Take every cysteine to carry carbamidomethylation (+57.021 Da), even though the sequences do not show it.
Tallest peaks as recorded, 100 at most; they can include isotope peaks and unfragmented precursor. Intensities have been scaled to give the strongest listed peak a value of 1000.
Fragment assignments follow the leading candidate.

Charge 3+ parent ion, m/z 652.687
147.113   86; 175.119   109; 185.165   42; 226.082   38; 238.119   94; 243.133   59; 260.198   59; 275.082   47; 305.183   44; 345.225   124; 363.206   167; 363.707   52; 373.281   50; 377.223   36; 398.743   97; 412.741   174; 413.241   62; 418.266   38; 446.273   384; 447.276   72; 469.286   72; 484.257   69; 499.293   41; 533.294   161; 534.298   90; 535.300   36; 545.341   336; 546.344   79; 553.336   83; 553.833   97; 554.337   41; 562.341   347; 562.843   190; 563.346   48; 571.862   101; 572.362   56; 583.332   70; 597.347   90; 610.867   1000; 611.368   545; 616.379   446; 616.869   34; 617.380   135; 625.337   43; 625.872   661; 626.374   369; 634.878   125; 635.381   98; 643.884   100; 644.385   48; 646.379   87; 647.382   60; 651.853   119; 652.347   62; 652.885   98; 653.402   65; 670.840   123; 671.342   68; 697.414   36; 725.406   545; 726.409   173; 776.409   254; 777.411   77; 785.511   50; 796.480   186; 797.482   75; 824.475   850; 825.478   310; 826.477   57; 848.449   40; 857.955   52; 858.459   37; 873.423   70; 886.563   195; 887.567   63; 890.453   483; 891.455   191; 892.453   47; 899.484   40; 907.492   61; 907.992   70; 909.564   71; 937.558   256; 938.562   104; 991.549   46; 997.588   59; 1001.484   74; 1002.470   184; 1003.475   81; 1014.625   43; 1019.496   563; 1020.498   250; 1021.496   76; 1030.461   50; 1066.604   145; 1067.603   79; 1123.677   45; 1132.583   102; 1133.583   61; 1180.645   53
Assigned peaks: 824.475: b9 | 1019.496: y9 | 725.406: b8 | 890.453: y8 | 616.379: y6 | 446.273: y4 | 545.341: y5 | 825.478: b9 M+1 | 937.558: b10 | 776.409: y7 | 1020.498: y9 M+1 | 891.455: y8 M+1 | 796.480: a9 | 1002.470: y9-NH3 | 412.741: b9(2+) | 726.409: b8 M+1 | 363.206: b8(2+) | 1066.604: b11 | 617.380: y6 M+1 | 345.225: y3 | 670.840: b13(2+) | 175.119: y1 | 938.562: b10 M+1 | 1132.583: y10 | 597.347: b7 | 1003.475: y9-NH3 M+1 | 1067.603: b11 M+1 | 546.344: y5 M+1 | 777.411: y7 M+1 | 1021.496: y9 M+2 | 797.482: a9 M+1 | 1001.484: y9-H2O | 447.276: y4 M+1 | 469.286: b5 | 909.564: a10 | 907.992: y17(2+) M+1 | 873.423: y8-NH3 | 671.342: b13(2+) M+1 | 413.241: b9(2+) M+1 | 1133.583: y10 M+1 | 907.492: y17(2+) | 243.133: internal IE | 826.477: b9 M+2 | 1180.645: b12 | 363.707: b8(2+) M+1 | 857.955: y16(2+) | 892.453: y8 M+2 | 275.082: internal NC | 858.459: y16(2+) M+1 | 697.414: a8
Potential peptides:
* AAVARGAQVIENCAVTGIR	high, 99%
Calculated monoisotopic mass: 1955.0371 Da; Matched intensity: 57%; Neutral mass: 1955.039 Da; Order taken from the database: A4-R5, G6-A7, G17-I18

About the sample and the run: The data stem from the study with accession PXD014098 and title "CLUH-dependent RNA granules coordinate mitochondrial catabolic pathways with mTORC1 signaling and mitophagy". The biological source of the sample is Mus musculus. Experimental condition: material: primary hepatocytes; genotype: liver-specific Cluh knockout. The proteins underwent trypsin digestion. Mass spectrometer Q Exactive, fragmentation HCD.